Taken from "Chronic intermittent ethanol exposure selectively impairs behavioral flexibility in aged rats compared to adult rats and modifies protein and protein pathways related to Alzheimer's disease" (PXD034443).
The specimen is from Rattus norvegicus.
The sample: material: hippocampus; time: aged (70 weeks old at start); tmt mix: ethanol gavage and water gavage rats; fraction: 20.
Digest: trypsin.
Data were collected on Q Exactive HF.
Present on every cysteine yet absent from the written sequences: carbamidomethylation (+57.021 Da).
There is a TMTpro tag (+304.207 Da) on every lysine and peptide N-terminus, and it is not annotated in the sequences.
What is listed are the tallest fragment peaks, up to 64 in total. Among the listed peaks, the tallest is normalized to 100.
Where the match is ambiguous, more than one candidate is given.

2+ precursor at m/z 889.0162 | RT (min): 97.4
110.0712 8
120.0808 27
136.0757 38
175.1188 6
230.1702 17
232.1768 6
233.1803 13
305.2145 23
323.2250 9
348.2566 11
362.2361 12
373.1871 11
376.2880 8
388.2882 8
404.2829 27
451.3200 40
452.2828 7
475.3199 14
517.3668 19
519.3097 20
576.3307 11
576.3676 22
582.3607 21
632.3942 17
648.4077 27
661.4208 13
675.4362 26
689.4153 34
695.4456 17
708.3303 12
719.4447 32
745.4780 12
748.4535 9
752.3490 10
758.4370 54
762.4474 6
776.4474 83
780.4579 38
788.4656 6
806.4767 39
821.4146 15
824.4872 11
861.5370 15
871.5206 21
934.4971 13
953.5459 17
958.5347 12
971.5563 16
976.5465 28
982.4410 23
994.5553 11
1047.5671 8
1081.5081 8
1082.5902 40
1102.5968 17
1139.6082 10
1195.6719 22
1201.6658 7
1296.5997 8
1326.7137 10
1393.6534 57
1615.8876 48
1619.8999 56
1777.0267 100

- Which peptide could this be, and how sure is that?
  GLTVMFEIMK
ID confidence: 99%

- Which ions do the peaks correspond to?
  1777.0267  prec
1082.5902  b7
451.3200  y1
806.4767  b5
120.0808  Imm-F
675.4362  b4
305.2145  tag ion
1195.6719  b8
576.3676  b3
582.3607  y2
695.4456  y3
1102.5968  y6
953.5459  b6
971.5563  y5
475.3199  b2
362.2361  b1
824.4872  y4
1326.7137  b9
1201.6658  y7
788.4656  b5-H2O
Likely co-fragmented peptide: VLMASTSYLPSQVTEMFNQGR (3+, m/z 888.45): y1 175.1188, b2 517.3668, b3 648.4077, b4 719.4447, y6 752.3490, y8 982.4410, b7 994.5553, y9 1081.5081, y11 1296.5997, y12 1393.6534